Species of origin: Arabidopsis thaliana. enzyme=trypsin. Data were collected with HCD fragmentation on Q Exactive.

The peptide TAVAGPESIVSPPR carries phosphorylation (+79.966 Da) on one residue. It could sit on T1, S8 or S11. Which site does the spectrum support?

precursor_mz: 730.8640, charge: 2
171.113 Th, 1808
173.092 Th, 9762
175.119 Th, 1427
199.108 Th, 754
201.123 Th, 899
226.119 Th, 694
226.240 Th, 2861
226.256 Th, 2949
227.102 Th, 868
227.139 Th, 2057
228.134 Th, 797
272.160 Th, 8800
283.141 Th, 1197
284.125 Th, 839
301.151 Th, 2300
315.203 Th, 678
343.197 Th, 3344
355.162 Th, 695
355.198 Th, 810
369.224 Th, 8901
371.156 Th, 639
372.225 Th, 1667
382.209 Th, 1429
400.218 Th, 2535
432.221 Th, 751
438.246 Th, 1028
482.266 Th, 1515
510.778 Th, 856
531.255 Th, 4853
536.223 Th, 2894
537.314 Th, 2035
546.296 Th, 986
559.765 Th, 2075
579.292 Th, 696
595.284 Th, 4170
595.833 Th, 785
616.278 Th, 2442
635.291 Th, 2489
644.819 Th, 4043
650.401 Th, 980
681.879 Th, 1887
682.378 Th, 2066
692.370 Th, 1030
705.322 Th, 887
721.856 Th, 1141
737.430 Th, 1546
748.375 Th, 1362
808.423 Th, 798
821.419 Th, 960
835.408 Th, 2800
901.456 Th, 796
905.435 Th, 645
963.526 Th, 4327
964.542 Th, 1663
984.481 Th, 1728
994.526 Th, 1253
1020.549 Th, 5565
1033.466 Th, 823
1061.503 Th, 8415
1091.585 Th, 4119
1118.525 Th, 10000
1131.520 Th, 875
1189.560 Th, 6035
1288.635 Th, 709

With the modification on S11 there is a fit to y4 at 536.223, y5 at 635.291 and y6 at 748.375; with it on S8 there is not. On the basis of b2 at 173.092, b3 at 272.160 and y10 at 1118.525, the site that fits is S11, not T1. The modified residue is S11: TAVAGPESIVS[Phospho]PPR.

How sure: secure
Fragment ions:
int. AV	171.113
b2	173.092
y1	175.119
int. PE-CO	199.108
int. SI	201.123
int. AGP	226.119
int. PE	227.102
int. VAG	228.134
b3	272.160
int. GPE	284.125
a4	315.203
b4	343.197
int. AGPE	355.162
y3	369.224
int. GPES	371.156
a5	372.225
b5-H2O	382.209
b5	400.218
y4-H3PO4	438.246
y9-H3PO4²⁺	482.266
y10-H3PO4²⁺	510.778
y9²⁺	531.255
y4	536.223
y5-H3PO4	537.314
y11-H3PO4²⁺	546.296
y10²⁺	559.765
y11²⁺	595.284
y12-H3PO4²⁺	595.833
y5	635.291
y12²⁺	644.819
y6-H3PO4	650.401
parent-H3PO4²⁺	681.879
parent-H3PO4²⁺ M+1	682.378
parent-H2O²⁺	721.856
y7-H3PO4	737.430
y6	748.375
b9-H2O	808.423
y7	835.408
y9-H3PO4	963.526
b11-H3PO4	994.526
y10-H3PO4	1020.549
y9	1061.503
y10	1118.525
b12	1189.560
y12	1288.635